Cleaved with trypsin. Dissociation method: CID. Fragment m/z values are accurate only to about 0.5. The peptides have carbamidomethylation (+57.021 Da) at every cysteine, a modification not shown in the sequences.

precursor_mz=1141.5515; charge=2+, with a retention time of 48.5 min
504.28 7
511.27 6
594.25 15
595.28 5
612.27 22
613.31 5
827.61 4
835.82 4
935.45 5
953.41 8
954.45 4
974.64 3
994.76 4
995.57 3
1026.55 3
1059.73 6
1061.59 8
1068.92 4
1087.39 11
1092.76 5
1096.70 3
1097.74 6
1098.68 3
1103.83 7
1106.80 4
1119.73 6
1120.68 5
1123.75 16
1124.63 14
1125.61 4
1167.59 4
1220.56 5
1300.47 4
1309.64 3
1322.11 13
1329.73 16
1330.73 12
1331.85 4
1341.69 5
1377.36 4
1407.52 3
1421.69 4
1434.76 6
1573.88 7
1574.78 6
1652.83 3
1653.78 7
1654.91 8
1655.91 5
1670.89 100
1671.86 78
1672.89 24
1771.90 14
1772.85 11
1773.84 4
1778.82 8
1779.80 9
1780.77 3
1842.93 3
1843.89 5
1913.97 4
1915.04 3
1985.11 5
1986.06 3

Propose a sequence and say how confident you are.
HCAAATPPFPEEINNEPLFK, 99%

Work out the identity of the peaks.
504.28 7 y4
511.27 6 b5
594.25 15 b6-H2O
595.28 5 ?
612.27 22 b6
613.31 5 b6 13C
827.61 4 ?
835.82 4 ?
935.45 5 b9-H2O
953.41 8 b9
954.45 4 b9 13C
974.64 3 y8
994.76 4 ?
995.57 3 ?
1026.55 3 ?
1059.73 6 ?
1061.59 8 ?
1068.92 4 ?
1087.39 11 ?
1092.76 5 ?
1096.70 3 ?
1097.74 6 ?
1098.68 3 ?
1103.83 7 ?
1106.80 4 ?
1119.73 6 ?
1120.68 5 ?
1123.75 16 ?
1124.63 14 ?
1125.61 4 ?
1167.59 4 ?
1220.56 5 ?
1300.47 4 ?
1309.64 3 ?
1322.11 13 ?
1329.73 16 y11
1330.73 12 y11 13C
1331.85 4 ?
1341.69 5 ?
1377.36 4 ?
1407.52 3 ?
1421.69 4 b13
1434.76 6 ?
1573.88 7 y13
1574.78 6 y13 13C
1652.83 3 y14-H2O
1653.78 7 y14-NH3
1654.91 8 y14-NH3 13C
1655.91 5 ?
1670.89 100 y14
1671.86 78 y14 13C
1672.89 24 ?
1771.90 14 y15
1772.85 11 y15 13C
1773.84 4 ?
1778.82 8 b16
1779.80 9 b16 13C
1780.77 3 ?
1842.93 3 y16
1843.89 5 y16 13C
1913.97 4 y17
1915.04 3 y17 13C
1985.11 5 y18
1986.06 3 y18 13C

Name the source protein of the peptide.
FAD-binding FR-type domain-containing protein (CHLRE_01g005950v5, A0A2K3E568), residues 138 to 157.

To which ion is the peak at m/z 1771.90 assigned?
The signal at m/z 1771.90 is annotated y15: the last 15 residues (TPPFPEEINNEPLFK), charge 1+.

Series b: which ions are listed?
b5, b6, b9, b13 and b16.

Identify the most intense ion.
The peak at m/z 1670.89 is y14: the last 14 residues (PPFPEEINNEPLFK), charge 1+.